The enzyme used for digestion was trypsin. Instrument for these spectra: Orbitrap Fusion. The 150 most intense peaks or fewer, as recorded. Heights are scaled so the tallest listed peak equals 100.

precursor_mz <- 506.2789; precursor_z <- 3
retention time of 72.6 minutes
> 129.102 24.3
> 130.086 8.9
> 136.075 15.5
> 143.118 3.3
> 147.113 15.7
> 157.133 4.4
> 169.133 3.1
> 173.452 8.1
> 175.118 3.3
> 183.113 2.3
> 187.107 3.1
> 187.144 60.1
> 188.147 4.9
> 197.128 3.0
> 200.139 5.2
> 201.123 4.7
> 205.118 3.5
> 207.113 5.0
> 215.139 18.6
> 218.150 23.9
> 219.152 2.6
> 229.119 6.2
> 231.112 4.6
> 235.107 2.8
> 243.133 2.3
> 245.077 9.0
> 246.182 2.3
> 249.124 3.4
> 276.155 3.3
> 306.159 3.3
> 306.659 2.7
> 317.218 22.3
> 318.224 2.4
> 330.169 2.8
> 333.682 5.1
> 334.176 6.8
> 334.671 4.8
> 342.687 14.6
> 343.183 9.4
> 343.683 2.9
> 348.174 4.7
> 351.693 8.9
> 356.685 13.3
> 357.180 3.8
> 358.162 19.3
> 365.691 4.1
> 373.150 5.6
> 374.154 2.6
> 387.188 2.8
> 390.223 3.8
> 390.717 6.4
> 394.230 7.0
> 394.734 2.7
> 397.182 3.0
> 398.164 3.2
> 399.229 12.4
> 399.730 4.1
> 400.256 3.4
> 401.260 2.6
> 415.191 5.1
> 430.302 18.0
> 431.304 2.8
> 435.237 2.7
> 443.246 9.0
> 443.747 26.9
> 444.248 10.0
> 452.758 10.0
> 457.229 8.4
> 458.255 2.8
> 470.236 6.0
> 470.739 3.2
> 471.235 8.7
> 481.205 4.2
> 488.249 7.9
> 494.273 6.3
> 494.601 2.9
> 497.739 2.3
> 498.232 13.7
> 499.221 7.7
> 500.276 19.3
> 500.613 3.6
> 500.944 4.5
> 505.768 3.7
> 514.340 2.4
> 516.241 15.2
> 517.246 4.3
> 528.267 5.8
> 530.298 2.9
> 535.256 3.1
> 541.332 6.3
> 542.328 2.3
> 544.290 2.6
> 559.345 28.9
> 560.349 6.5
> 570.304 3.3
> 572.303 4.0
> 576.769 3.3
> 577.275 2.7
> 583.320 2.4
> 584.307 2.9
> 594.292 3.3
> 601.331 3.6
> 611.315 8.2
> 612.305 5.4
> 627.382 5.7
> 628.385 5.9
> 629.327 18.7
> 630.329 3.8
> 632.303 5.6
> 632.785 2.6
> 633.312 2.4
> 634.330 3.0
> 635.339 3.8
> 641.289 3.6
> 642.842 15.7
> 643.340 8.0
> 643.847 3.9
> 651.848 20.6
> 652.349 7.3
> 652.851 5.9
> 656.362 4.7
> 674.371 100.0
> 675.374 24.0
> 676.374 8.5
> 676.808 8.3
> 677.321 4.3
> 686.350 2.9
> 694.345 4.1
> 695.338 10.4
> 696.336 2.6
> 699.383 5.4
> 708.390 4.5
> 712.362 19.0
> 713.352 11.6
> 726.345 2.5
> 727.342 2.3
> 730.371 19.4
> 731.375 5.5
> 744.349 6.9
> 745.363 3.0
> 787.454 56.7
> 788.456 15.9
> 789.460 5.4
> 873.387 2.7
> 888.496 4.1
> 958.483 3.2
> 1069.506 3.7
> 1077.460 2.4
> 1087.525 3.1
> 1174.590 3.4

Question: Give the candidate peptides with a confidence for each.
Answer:
1) TLKDNGTLDEIVAK	very high, 99%

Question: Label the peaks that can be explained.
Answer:
- y1, 147.113
- y2, 218.150
- y3, 317.218
- y4, 430.302
- y5, 559.345
- y6, 674.371
- y7, 787.454
- y7^2, 394.230
- y8, 888.496
- y11, 1174.590
- y12^2, 651.848
- y13^2, 708.390
- b2, 215.139
- b5, 572.303
- b6, 629.327
- b7, 730.371
- b7^2, 365.691
- b9, 958.483
- b10, 1087.525
- y1-H2O, 129.102
- y1-NH3, 130.086
- y2-H2O, 200.139
- y2-NH3, 201.123
- y5-H2O, 541.332
- y6-H2O, 656.362
- y12-H2O^2, 642.842
- y13-H2O^2, 699.383
- b2-H2O, 197.128
- b6-H2O, 611.315
- b6-H2O^2, 306.159
- b7-H2O, 712.362
- b7-NH3, 713.352
- b7-H2O^2, 356.685
- b7-NH3^2, 357.180
- b9-NH3^2, 471.235
- b10-H2O, 1069.506
- b10-H2O^2, 535.256
- a2, 187.144
- a6, 601.331
- precursor-H2O^3, 500.276
- int. LD, 229.119
- int. EI, 243.133
- int. DE, 245.077
- int. LDE, 358.162
- int. GTLD, 387.188
- int. KDNG, 415.191
- int. DEIV, 457.229
- a2 13C, 188.147
- y2 13C, 219.152
- b6-H2O^2 13C, 306.659
- y3 13C, 318.224
- y7^2 13C, 394.734
- y4 13C, 431.304
- precursor-H2O^3 13C, 500.613
- precursor-H2O^3 13C2, 500.944
- y5 13C, 560.349
- b6 13C, 630.329
- y12-H2O^2 13C, 643.340
- y12-H2O^2 13C2, 643.847
- y12^2 13C, 652.349
- y12^2 13C2, 652.851
- y6 13C, 675.374
- y6 13C2, 676.374
- b7 13C, 731.375
- y7 13C, 788.456
- y7 13C2, 789.460

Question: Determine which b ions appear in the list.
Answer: b2, b5, b6, b7, b9 and b10.

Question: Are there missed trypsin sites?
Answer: Missed after K3; count 1.

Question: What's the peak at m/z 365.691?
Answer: That peak, m/z 365.691, is b7^2: the first 7 residues (TLKDNGT), charge 2+.